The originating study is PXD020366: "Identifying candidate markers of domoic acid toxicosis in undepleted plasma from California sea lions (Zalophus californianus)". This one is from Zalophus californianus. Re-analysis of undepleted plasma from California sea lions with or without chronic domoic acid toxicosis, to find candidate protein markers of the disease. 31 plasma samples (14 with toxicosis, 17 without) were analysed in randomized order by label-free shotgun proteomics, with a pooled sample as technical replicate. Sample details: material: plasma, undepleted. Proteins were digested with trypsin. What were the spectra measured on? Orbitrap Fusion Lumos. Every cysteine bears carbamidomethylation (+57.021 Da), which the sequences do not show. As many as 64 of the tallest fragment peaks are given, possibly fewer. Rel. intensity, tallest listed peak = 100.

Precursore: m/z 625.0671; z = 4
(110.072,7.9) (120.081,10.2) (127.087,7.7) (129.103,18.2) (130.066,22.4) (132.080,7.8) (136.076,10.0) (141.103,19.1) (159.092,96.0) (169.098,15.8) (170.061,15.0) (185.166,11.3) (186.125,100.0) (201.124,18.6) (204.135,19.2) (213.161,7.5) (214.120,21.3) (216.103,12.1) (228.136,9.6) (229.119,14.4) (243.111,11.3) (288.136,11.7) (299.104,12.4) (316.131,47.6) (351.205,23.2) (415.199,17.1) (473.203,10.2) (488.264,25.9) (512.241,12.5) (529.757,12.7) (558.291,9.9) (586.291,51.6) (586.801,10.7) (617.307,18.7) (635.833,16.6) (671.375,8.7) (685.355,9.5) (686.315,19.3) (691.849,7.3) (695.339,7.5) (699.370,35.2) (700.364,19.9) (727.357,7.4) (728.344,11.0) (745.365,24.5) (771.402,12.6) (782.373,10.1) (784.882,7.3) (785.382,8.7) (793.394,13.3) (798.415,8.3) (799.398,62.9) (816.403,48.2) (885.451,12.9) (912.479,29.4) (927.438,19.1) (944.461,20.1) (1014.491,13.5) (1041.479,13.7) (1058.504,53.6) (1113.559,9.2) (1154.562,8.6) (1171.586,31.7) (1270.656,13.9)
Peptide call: NVGGKDDLIWEVLNQAQEHFGK (near certain, 99%)
PTMs: none; Molecular formula: C111H169N31O35; Calculated mass: 2496.2397 Da; Matched intensity: 77%; Bond coverage: 14 of 21; From protein: Inhibitor of carbonic anhydrase isoform X1 (LOC113916746, A0A6J2C7W4); Position in protein: 278-299; Organism: Zalophus californianus; Measured neutral mass: 2496.239 Da; Order taken from the database: N1-V2, G3-D7, W10-E11, G21-K22
Peak labels:
110.07 imm H
120.08 imm F
129.10 y1-H2O
159.09 imm W
185.17 internal VL-CO
186.13 a2
201.12 internal DL-CO
204.14 y2
213.16 internal VL
214.12 b2
228.14 internal LN
229.12 internal DL
243.11 internal NQ
288.14 internal WE-CO
316.13 internal WE
351.21 y3
415.20 internal WEV
488.26 y4
529.76 y9++
586.29 y10++
617.31 y5
635.83 y11++
686.32 b7
691.85 y12-NH3++
727.36 y6-H2O
728.34 y6-NH3
745.37 y6
771.40 a8
782.37 b8-NH3
784.88 y13-NH3++
785.38 y13-NH3++ isotope
793.39 y13++
799.40 b8
816.40 y7
912.48 b9
927.44 y8-NH3
944.46 y8
1041.48 y9-NH3
1058.50 y9
1154.56 y10-NH3
1171.59 y10
1270.66 y11